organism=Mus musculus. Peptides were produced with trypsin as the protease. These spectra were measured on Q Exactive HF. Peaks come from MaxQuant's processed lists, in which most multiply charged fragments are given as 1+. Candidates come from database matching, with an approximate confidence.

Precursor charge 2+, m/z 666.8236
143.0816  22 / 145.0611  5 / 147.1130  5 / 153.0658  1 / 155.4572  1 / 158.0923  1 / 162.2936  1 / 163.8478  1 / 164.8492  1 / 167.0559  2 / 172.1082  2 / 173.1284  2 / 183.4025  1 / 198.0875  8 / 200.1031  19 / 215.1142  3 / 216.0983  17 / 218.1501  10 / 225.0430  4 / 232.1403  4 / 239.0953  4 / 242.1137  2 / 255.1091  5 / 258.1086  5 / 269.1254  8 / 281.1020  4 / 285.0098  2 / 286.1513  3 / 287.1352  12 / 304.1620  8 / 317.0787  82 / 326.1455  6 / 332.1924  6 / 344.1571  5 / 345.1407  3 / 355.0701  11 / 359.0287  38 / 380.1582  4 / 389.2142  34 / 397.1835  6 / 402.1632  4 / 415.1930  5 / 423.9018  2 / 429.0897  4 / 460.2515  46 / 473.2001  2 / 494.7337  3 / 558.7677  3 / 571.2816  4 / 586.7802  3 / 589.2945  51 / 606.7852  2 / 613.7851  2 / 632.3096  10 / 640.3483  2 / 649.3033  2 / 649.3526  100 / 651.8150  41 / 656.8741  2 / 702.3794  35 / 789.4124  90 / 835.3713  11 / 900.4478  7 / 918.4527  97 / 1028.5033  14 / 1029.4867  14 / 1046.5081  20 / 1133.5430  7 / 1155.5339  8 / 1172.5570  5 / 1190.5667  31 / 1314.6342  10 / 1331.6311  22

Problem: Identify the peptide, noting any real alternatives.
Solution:
* AAGSQESLEAGNAK [0.99]

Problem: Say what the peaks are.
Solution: 918.4527 [y9], 789.4124 [y8], 589.2945 [y6], 460.2515 [y5], 702.3794 [y7], 389.2142 [y4], 1190.5667 [y12], 143.0816 [b2], 1046.5081 [y10], 200.1031 [b3], 216.0983 [internal SQ], 1028.5033 [y10-18], 1029.4867 [y10-17], 287.1352 [b4], 218.1501 [y2], 269.1254 [b4-18], 198.0875 [internal SQ-18], 900.4478 [y9-18], 1133.5430 [y11], 332.1924 [y3], 397.1835 [b5-18], 258.1086 [internal QE], 147.1130 [y1], 145.0611 [internal GS], 415.1930 [b5], 1172.5570 [y12-18], 344.1571 [internal AGSQ], 402.1632 [internal GSQE], 571.2816 [y6-18], 345.1407 [internal SQE], 586.7802 [y12-18^2], 558.7677 [y11-17^2], 172.1082 [a3]

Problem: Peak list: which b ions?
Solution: b2, b3, b4 and b5.